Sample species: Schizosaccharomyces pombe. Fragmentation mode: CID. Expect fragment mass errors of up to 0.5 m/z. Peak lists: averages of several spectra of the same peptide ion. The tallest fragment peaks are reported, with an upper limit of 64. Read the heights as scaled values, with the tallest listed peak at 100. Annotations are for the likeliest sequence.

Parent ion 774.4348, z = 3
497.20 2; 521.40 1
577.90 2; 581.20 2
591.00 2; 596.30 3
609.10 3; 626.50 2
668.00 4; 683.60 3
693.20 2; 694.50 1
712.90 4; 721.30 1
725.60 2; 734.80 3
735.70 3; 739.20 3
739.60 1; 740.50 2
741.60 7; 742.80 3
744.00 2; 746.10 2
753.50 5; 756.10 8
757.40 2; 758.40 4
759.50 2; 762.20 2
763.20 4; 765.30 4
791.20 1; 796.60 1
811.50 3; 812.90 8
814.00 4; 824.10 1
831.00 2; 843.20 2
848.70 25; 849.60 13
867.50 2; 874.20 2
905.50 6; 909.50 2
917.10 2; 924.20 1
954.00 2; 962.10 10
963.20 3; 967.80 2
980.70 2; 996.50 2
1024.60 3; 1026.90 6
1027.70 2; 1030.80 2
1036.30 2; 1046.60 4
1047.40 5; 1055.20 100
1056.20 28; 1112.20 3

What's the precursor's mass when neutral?
2320.283 Da, obtained as 3 × (m/z − 1.00728).

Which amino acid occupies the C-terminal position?
Lysine, written K.

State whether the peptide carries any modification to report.
No, nothing to report.

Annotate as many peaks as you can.
596.30 is y(5), 909.50 is y(8) +LLS, 980.70 is y(9) +A, 712.90 is y(13)++, 848.70 is y(16)++ +AAE, 962.10 is y(18)++ +NI, 1055.20 is y(20)++ +GE

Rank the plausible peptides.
{"VLGENIAAESLMLALLSNVVHK": "secure"}

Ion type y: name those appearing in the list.
y5, y8, y9, y13, y16, y18 and y20.